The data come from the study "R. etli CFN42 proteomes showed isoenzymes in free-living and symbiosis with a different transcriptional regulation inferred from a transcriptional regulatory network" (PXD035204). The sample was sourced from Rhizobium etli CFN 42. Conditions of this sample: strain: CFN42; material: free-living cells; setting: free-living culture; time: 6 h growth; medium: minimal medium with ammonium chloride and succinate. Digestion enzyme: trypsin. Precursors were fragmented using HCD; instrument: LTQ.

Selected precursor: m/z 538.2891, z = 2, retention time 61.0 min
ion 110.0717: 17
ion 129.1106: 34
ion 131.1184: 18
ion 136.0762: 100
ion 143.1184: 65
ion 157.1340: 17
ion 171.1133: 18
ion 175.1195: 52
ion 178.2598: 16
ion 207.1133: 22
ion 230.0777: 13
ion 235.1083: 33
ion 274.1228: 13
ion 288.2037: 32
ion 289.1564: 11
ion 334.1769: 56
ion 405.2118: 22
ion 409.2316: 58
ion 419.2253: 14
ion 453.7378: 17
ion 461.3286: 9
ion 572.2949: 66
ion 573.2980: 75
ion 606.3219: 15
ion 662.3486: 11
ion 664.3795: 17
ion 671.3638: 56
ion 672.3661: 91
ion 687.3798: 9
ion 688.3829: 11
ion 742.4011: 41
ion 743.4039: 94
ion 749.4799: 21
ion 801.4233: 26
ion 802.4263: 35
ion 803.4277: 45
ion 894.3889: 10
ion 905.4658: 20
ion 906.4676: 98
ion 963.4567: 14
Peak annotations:
* 175.12 = y1 +R
* 409.23 = y3 +PH
* 572.29 = y4 +Y
* 671.36 = y5 +V
* 742.40 = y6 +A
* 905.47 = y7 +Y
* 171.11 = b2 +GI
* 334.18 = b3 +Y
* 405.21 = b4 +A
* 143.12 = a2
* 207.11 = internal YA-CO
* 235.11 = internal YA
* 110.07 = H immonium
* 136.08 = Y immonium
Peptide: GIYAVYPHR
Est. probability: 0.99
Close rivals: -
Calculated mass: 1074.5611 Da
Precursor error: +2.4 ppm
Bonds covered: 6 of 8
Protein match: HTH-type transcriptional regulator TtuA (RHE_CH03630, Q2K451)
Residues: 312-320
Residues the ladder does not order: G1-I2, P7-H8